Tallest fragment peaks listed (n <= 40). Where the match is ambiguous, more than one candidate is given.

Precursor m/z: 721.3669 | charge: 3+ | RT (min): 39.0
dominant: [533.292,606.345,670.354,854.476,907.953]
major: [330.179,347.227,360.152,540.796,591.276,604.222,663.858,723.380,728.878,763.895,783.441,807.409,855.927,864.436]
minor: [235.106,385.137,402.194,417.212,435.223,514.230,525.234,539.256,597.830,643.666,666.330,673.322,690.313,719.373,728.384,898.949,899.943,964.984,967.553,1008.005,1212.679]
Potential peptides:
* FSISNSAEDPFIAIHADSKL (confidence 0.99)
Modifications: none | Molecular formula: C97H148N24O32 | Calculated mass: 2161.0691 Da | Precursor error: +4.5 ppm | Intensity explained: 76% | Cleavages seen: 15 of 19 | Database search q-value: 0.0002 | Neutral mass: 2161.079 Da | Order not shown by the fragments: P10-F11, A16-D17, S18-L20
Fragment annotation:
y3: 347.227
y5: 533.292
y6: 670.354
y7: 783.441
y8: 854.476
y9: 967.553
y11++: 606.345
y12++: 663.858
y13++: 728.384
y14++: 763.895
y15++: 807.409
y16++: 864.436
y17++: 907.953
y19++: 1008.005
b2: 235.106
b4: 435.223
y11-NH3++: 597.830
y13-H2O++: 719.373
y16-NH3++: 855.927
y17-H2O++: 898.949
b3-H2O: 330.179
b4-H2O: 417.212
b7-NH3: 690.313
internal SNSA: 360.152

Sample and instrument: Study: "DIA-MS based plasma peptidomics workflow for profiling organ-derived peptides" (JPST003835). The specimen is from Mus musculus. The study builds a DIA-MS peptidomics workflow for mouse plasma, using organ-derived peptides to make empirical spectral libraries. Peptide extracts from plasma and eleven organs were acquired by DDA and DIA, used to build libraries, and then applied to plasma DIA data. Experimental condition: material: pancreas; extract: endogenous peptide extract. Digestion: none; peptides measured without protease treatment. MS used: timsTOF HT.